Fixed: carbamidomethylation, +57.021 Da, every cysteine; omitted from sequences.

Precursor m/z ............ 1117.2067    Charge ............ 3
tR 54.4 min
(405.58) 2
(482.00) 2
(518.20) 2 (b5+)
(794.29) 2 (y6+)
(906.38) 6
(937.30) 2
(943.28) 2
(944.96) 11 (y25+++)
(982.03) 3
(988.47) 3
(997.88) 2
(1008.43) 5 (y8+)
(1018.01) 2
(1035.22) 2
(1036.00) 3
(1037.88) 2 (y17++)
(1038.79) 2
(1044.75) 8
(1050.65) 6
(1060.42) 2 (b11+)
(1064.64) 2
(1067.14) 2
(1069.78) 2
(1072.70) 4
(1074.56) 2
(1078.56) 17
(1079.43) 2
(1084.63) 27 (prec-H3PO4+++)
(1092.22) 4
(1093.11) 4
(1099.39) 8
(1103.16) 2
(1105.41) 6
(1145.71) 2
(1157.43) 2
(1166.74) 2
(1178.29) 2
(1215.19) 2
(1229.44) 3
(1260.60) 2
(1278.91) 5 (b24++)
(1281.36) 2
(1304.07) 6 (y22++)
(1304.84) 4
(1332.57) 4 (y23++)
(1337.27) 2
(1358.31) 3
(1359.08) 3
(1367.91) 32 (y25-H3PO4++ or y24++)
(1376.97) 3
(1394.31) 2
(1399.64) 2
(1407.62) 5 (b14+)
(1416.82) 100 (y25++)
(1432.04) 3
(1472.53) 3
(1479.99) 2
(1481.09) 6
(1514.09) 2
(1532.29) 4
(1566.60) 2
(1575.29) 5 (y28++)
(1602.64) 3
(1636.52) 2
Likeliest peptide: LSSTEPAGSTESEMTKSS(ph)PLKITLFLEEEK
Certainty: 65%
Also possible: LSSTEPAGSTESEMTKS(ph)SPLKITLFLEEEK 20%; LSSTEPAGSTESEMT(ph)KSSPLKITLFLEEEK 5%
Positional isomers that this scan does not fully resolve.
Organism: Mus musculus
Precursor neutral mass: 3348.598 Da

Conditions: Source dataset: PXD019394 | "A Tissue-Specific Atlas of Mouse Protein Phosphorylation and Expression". The biological material was derived from Mus musculus. Experimental condition: run type: fraction series; material: testis; extract: phosphopeptides, SCX-IMAC enrichment; fraction: 9. Digestion: trypsin. Instrument: LTQ Orbitrap; fragmentation: CID. Fragments were measured at unit resolution, so match them within 0.5 m/z.